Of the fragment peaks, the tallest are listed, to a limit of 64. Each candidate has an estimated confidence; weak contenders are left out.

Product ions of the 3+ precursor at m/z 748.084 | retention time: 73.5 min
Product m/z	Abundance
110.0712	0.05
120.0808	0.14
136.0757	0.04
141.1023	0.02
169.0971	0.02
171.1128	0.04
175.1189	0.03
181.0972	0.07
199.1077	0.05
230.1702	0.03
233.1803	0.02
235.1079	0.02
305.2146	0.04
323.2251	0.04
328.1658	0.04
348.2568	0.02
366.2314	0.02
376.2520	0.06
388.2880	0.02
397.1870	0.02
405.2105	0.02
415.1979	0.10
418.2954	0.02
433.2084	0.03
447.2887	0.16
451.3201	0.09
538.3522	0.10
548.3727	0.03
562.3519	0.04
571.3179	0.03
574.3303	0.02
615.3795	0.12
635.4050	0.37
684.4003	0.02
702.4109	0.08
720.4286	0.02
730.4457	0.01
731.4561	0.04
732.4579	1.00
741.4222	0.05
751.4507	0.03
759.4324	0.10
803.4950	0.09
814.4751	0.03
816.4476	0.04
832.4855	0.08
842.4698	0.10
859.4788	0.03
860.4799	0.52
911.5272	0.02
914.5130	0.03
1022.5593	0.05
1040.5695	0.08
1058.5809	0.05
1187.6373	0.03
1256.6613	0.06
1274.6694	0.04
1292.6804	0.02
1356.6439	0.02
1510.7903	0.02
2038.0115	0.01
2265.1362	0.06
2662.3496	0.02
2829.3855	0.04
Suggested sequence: [TMTpro]-AAPASGTPTFSFAPPSK[TMTpro]
Probability: 0.99
Chemical formula: C91[13C]14H162N20[15N]4O29 | Backbone bonds with an ion: 13 of 16 | Protein match: Nucleoporin 214 (Nup214, D4ACK1) | Order taken from the database: P3-A4, P8-T9, F10-S11
Peak annotations: 120.0808: imm. F, 141.1023: internal-AP-CO, 169.0971: internal-AP, 171.1128: internal-TP-CO, 181.0972: internal-TP-H2O, 199.1077: internal-TP, 235.1079: internal-FS, 305.2146: whole tag, 348.2568: a1, 376.2520: b1, 433.2084: internal-PTFS, 447.2887: b2, 451.3201: y1, 538.3522: y2, 615.3795: b4, 635.4050: y3, 684.4003: b5-H2O, 702.4109: b5, 732.4579: y4, 741.4222: b6-H2O, 759.4324: b6, 803.4950: y5, 832.4855: a7, 842.4698: b7-H2O, 860.4799: b7, 1040.5695: b9-H2O, 1058.5809: b9, 1187.6373: b10-H2O, 1274.6694: b11-H2O, 1292.6804: b11, 1510.7903: b13

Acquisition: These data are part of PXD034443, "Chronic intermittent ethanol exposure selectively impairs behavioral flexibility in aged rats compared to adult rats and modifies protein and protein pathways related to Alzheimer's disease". Organism(s): Rattus norvegicus. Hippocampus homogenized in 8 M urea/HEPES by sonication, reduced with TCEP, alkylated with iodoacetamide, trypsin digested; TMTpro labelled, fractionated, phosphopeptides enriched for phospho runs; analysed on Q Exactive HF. Proteolysis was carried out with trypsin. Instrument used: Q Exactive HF.